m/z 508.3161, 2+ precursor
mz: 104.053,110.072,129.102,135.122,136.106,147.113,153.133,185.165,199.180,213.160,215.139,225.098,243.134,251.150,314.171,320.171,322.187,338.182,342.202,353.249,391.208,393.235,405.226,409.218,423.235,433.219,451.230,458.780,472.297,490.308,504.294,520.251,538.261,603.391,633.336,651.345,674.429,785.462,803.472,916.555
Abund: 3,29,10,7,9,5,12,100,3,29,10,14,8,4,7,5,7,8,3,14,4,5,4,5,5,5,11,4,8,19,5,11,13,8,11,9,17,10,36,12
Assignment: VLEALHSIK(+6.02) - 0.99
Mods: a heavy SILAC label on K9
Formula: C40[13C]6H80N12O13
Error: +0.7 ppm
Share of listed intensity explained: 82%
Cleavages seen: 7 of 8
Order not fixed by the main ion series: S7-I8
Marked peaks: 185.165: a2, 803.472: y7, 110.072: imm(H), 213.160: b2, 490.308: y4, 674.429: y6, 225.098: HS internal, 353.249: y3, 916.555: y8, 153.133: y1, 451.230: EALH internal, 785.462: y7-H2O, 215.139: LE-CO internal, 136.106: y1-NH3, 243.134: LE internal, 472.297: y4-H2O, 603.391: y5, 338.182: LHS internal, 314.171: LEA internal, 322.187: ALH internal, 135.122: y1-H2O, 409.218: ALHS internal, 320.171: LHS-H2O internal, 393.235: y7-H2O²⁺, 251.150: LH internal, 458.780: y8²⁺, 342.202: b3

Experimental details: Sample organism: Mus musculus. Conditions of this sample: treatment: germ-free. Digestion enzyme: trypsin. Peptides were fragmented with HCD.